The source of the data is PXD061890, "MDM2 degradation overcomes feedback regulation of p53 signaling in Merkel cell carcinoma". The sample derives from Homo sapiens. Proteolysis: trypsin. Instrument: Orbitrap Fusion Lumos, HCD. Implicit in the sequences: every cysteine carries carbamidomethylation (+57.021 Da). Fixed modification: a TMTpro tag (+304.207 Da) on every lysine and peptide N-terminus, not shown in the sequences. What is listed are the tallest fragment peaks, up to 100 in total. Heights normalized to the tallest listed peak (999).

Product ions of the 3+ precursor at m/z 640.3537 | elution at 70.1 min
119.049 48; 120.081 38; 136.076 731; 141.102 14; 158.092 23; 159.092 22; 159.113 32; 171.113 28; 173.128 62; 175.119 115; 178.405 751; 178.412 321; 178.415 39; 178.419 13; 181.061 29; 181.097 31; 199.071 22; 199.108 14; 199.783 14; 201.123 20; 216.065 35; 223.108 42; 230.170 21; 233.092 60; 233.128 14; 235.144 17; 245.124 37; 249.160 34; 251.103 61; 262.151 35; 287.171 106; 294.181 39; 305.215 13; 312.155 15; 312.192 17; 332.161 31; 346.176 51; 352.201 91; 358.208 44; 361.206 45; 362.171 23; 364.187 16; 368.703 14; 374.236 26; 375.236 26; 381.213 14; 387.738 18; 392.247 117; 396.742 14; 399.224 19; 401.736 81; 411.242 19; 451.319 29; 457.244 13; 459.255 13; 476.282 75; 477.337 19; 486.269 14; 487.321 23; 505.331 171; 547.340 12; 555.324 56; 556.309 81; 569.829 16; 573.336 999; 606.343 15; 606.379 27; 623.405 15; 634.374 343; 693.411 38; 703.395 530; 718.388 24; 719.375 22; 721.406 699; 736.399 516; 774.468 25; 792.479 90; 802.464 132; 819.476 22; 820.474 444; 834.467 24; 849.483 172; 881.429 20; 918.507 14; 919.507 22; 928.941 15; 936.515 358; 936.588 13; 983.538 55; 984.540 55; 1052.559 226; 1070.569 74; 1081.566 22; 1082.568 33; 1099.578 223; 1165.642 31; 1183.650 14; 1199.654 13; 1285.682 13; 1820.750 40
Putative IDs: {"SLESVYSLYPTLSR": "very high, 99%"}
Theoretical neutral mass: 1918.0372 Da | Bond coverage: 13 of 13 | Protein match: Serine-protein kinase ATM (ATM, Q13315) | Protein positions: 2162-2175 | Organism: Homo sapiens | Measured neutral mass: 1918.039 Da | Residues whose order the peaks leave open: none
Matched peaks: {"y(5)": 573.336, "immonium Y": 136.076, "b(4)": 721.406, "b(4)-H2O": 703.395, "y(6)": 736.399, "b(5)": 820.474, "y(8)": 936.515, "b(3)": 634.374, "b(7)-H2O": 1052.559, "y(9)": 1099.578, "y(7)": 849.483, "b(2)": 505.331, "b(5)-H2O": 802.464, "b(1)": 392.247, "y(1)": 175.119, "y(5)++": 287.171, "a(5)": 792.479, "y(5)-NH3": 556.309, "y(4)": 476.282, "b(7)": 1070.569, "internal-SL-CO": 173.128, "internal-YS": 251.103, "internal-YS-H2O": 233.092, "y(5)-H2O": 555.324, "b(6) 13C": 984.540, "b(6)": 983.538, "internal-YSL-H2O": 346.176, "y(3)-NH3": 358.208, "internal-YS-CO": 223.108, "internal-PTL-H2O": 294.181, "a(4)": 693.411, "y(2)-NH3": 245.124, "y(2)": 262.151, "b(8)-H2O": 1165.642, "internal-PT-H2O": 181.097, "internal-PT-CO": 171.113, "a(3)": 606.379, "y(3)": 375.236, "y(6)-H2O": 718.388, "b(2)-H2O": 487.321, "y(1)-NH3": 158.092, "internal-YPT": 362.171, "y(6)-NH3": 719.375, "y(9)-H2O": 1081.566, "internal-SL": 201.123, "internal-PTLS": 399.224, "a(2)": 477.337, "internal-PTL": 312.192, "internal-YSL": 364.187, "internal-PT": 199.108, "y(6)++": 368.703, "b(8)": 1183.650, "y(8)-H2O": 918.507, "y(4)-NH3": 459.255, "cleaved tag": 305.215, "y(11)": 1285.682}